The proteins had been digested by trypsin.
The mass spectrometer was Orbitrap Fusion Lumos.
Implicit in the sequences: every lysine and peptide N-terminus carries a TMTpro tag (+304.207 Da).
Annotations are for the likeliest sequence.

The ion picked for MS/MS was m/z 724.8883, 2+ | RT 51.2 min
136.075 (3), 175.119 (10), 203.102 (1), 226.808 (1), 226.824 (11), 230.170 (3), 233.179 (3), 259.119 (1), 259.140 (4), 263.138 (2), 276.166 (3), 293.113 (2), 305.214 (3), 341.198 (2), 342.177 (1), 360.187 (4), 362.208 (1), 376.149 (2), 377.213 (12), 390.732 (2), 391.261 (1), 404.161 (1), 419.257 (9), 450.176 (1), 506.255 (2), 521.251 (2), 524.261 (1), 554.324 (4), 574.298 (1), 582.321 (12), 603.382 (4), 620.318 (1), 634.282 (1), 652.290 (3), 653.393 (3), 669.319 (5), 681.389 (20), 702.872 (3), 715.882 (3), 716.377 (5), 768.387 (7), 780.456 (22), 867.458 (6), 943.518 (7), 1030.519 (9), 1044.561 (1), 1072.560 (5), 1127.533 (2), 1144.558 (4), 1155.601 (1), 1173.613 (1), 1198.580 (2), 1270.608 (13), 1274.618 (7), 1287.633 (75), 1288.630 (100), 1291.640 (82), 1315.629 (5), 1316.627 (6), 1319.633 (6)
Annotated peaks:
175.119	y1 +R
276.166	y2 +T
377.213	y3 +T
506.255	y4 +E
669.319	y5 +Y
768.387	y6 +V
867.458	y7 +V
1030.519	y8 +Y
419.257	b1 +N
582.321	b2 +Y
681.389	b3 +V
780.456	b4 +V
943.518	b5 +Y
1072.560	b6 +E
1173.613	b7 +T
259.140	y2-NH3
360.187	y3-NH3
652.290	y5-NH3
1155.601	b7-H2O
391.261	a1
554.324	a2
653.393	a3
1044.561	a6
715.882	precursor-H2O 2+
716.377	precursor-NH3 2+
362.208	int(YVV)
136.075	imm Y
305.214	whole tag
Putative peptide: NYVVYETTR (0.99)
Monoisotopic mass: 1447.7632 Da | Mass error: -0.8 ppm | Explained intensity: 32% | Backbone bonds with an ion: 8 of 8 | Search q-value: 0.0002 | Order taken from the database: none